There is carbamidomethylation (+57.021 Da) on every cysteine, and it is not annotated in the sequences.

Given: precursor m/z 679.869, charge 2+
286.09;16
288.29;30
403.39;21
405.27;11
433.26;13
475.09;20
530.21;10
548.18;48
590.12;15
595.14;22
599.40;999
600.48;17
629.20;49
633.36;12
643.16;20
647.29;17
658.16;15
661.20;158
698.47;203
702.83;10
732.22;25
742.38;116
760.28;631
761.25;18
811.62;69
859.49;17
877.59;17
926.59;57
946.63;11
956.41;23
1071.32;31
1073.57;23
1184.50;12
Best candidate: GLDFDLVPVDLR
Chance of being right: 99%
Mods: none
Monoisotopic mass: 1357.7242 Da
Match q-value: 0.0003
Measured neutral mass: 1357.723 Da
Residues the ladder does not order: G1-L2, P8-V9, L11-R12
Fragment matches:
288.29  y2
403.39  y3
599.40  y5
698.47  y6
811.62  y7
926.59  y8
1073.57  y9
595.14  y10++
548.18  b5
661.20  b6
760.28  b7
956.41  b9
1071.32  b10
742.38  b7-H2O
732.22  a7
600.48  y5 isotope
761.25  b7 isotope

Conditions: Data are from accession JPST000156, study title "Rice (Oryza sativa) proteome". The sample material stems from Oryza sativa. Sample details: material: undifferentiated cultured cells; extract: tryptic digest. enzyme=trypsin. Note that the instrument was LTQ Orbitrap. Fragment tolerance: 0.5 m/z.